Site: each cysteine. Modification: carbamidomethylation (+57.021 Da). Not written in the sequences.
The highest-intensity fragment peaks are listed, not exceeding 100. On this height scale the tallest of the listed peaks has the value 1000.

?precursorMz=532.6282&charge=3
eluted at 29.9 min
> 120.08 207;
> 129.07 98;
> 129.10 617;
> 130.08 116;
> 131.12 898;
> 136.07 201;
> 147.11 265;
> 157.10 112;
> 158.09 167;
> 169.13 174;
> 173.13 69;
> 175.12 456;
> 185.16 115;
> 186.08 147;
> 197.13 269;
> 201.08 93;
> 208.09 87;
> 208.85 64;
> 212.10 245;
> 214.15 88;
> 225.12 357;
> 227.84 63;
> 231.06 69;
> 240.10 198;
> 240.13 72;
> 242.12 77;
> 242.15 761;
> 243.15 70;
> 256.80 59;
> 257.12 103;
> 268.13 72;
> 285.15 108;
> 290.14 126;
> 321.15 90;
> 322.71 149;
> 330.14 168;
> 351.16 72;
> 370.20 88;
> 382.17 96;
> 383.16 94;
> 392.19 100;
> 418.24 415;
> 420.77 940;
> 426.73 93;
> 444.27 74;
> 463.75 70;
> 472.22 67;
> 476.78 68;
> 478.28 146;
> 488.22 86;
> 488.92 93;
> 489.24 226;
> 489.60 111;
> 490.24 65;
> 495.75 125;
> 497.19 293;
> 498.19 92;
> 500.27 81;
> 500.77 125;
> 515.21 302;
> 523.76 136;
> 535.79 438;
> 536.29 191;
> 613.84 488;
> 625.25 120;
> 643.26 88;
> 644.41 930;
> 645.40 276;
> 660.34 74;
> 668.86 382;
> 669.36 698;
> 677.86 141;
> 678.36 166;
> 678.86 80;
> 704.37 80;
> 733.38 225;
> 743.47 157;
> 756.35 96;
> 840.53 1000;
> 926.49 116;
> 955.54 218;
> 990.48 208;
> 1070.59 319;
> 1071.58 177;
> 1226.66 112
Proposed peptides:
  LQQGVDDPVLIKDR (almost certain)
Formula: C69H118N20O23
Precursor mass error: -3.2 ppm
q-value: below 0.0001
Source protein: Tetratricopeptide repeat-containing protein trd-1 (trd-1, P41842)
Precursor neutral mass: 1594.863 Da
Order taken from the database: L1-Q2, G4-V5
Interpreted peaks: internal-GV-CO at 129.10, internal-GV at 157.10, y1-NH3 at 158.09, internal-PV-CO at 169.13, y1 at 175.12, internal-QG at 186.08, internal-PV at 197.13, a2 at 214.15, b2-NH3 at 225.12, internal-DD at 231.06, b2 at 242.15, internal-QQ at 257.12, internal-QGV at 285.15, y2 at 290.14, y5++ at 322.71, b3 at 370.20, y3 at 418.24, y7++ at 420.77, y8++ at 478.28, y9++ at 535.79, y11++ at 613.84, y5 at 644.41, y12-H2O++ at 668.86, y12-NH3++ at 669.36, y12++ at 677.86, y12++ M+1 at 678.36, y13-NH3++ at 733.38, y6 at 743.47, b7 at 756.35, y7 at 840.53, y8 at 955.54, y9 at 1070.59, y11 at 1226.66

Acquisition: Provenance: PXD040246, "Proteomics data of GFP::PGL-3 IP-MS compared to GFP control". Species: Caenorhabditis elegans. Cleavage enzyme: trypsin. Data were collected with HCD fragmentation on Orbitrap Exploris 480.